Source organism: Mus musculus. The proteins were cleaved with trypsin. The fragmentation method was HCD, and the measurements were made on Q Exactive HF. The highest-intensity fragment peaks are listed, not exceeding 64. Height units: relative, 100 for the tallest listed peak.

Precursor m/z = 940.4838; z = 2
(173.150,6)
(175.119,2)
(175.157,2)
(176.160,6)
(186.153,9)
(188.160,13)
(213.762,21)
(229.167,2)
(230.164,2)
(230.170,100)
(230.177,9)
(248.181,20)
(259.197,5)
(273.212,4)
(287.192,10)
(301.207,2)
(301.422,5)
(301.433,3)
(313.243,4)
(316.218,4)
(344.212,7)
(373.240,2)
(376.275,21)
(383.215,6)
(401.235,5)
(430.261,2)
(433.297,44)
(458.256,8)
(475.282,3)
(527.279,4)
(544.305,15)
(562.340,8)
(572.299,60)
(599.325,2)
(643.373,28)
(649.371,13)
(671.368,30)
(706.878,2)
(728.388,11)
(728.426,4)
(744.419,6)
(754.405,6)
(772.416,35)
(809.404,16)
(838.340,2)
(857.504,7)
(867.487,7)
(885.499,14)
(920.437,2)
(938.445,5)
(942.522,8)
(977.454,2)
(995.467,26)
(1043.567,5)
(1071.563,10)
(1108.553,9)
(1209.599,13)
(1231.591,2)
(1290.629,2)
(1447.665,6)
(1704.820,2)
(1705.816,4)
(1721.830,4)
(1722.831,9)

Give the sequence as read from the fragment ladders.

The precursor appears at m/z 940.4838 with charge 2+; its neutral mass is 1878.953 Da.

y series, read from the C-terminus, beginning at water plus a proton (19.018):
y1 376.275: +357.257 = K(+229.16)
y2 433.297: +57.022 = G
y3 562.340: +129.043 = E
y4 649.371: +87.031 = S
y5 809.404: +160.033 = C(+57.02)
y6 938.445: +129.041 = E
y7 995.467: +57.022 = G
y8 1108.553: +113.086 = L/I
y9 1209.599: +101.046 = T
From the last y ion to the intact peptide (MH+): 670.36 = a gap, left open

The b series goes from the N-terminus, and its starting value is a proton (1.007):
b1 287.192: +286.185 = G with the terminal +229.16
b2 344.212: +57.020 = G
b3 401.235: +57.023 = G
b4 458.256: +57.021 = G
b5 572.299: +114.043 = N
b6 671.368: +99.069 = V
b7 772.416: +101.048 = T
b8 885.499: +113.083 = L/I
b9 942.522: +57.023 = G
b10 1071.563: +129.041 = E
b11 1231.591: +160.028 = C(+57.02)
b13 1447.665: +216.074 = a gap that may be D + T, or E + S (this step gives no order)
Remainder from the last b ion to MH+ minus water: 414.28 = a gap that may be G + K(+229.16) (this step gives no order)

The peptide in the match is [TMT6plex]-GGGGNVTLGEC[Carbamidomethyl]SEGK[TMT6plex], at 1878.951 Da by calculation. Telling L from I takes more than these masses.

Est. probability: 0.99
Peak annotations: {"cleaved tag": 230.170, "a1": 259.197, "b1": 287.192, "a2": 316.218, "b2": 344.212, "a3": 373.240, "y1": 376.275, "b3": 401.235, "a4": 430.261, "y2": 433.297, "b4": 458.256, "a5": 544.305, "y3": 562.340, "b5": 572.299, "a6": 643.373, "y4": 649.371, "b6": 671.368, "a7": 744.419, "b7-H2O": 754.405, "b7": 772.416, "y5": 809.404, "a8": 857.504, "b8-H2O": 867.487, "b8": 885.499, "y6-H2O": 920.437, "y6": 938.445, "b9": 942.522, "y7-H2O": 977.454, "y7": 995.467, "a10": 1043.567, "b10": 1071.563, "y8": 1108.553, "y9": 1209.599, "b11": 1231.591, "b13": 1447.665}